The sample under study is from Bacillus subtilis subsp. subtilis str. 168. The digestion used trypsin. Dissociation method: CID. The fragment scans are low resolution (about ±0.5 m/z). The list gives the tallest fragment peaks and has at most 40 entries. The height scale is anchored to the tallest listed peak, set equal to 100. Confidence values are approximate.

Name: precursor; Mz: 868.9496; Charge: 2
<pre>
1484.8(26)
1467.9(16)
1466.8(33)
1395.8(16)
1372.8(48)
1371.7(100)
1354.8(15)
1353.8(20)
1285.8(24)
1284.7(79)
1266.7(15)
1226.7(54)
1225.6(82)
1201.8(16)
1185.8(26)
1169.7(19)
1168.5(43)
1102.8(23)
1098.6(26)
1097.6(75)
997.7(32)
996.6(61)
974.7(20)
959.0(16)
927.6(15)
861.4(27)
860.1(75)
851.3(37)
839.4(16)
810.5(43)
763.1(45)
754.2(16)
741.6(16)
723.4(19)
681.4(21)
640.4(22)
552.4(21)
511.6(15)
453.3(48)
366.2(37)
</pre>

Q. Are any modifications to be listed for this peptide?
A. The answer is no.

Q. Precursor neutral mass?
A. The m/z less the proton mass (1.00728), all multiplied by 2, is 1735.885 Da.

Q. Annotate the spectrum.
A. y(3) at 366.2; y(4) at 453.3; y(5) at 552.4; y(6) at 681.4; y(7) at 810.5; y(8) at 996.6; y(9) at 1097.6; y(10) at 1168.5; y(11) at 1225.6; y(13) at 1395.8; y(14)²⁺ at 763.1; b(7) at 640.4; b(8) at 741.6; b(9) at 927.6; b(11) at 1185.8; b(12) at 1284.7; b(13) at 1371.7; b(14) at 1484.8; y(14)-H2O²⁺ at 754.2; b(8)-H2O at 723.4; b(12)-H2O at 1266.7; b(13)-H2O at 1353.8; b(14)-H2O at 1466.8; prec-H2O²⁺ at 860.1; y(8)+i at 997.7; y(9)+i at 1098.6; y(10)+i at 1169.7; y(11)+i at 1226.7; b(12)+i at 1285.8; b(13)-H2O+i at 1354.8; b(13)+i at 1372.8; b(14)-H2O+i at 1467.9

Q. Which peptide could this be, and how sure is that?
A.
1) VLEGLGATWEEVSLPH (99%)

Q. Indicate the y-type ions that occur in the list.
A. y3, y4, y5, y6, y7, y8, y9, y10, y11, y13 and y14.

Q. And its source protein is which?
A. Glutamyl-tRNA(Gln) amidotransferase subunit A (gatA, O06491), residues 286 to 301.

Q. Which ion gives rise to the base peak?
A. m/z 1371.7 represents b(13), namely the first 13 residues (VLEGLGATWEEVS), charge 1+.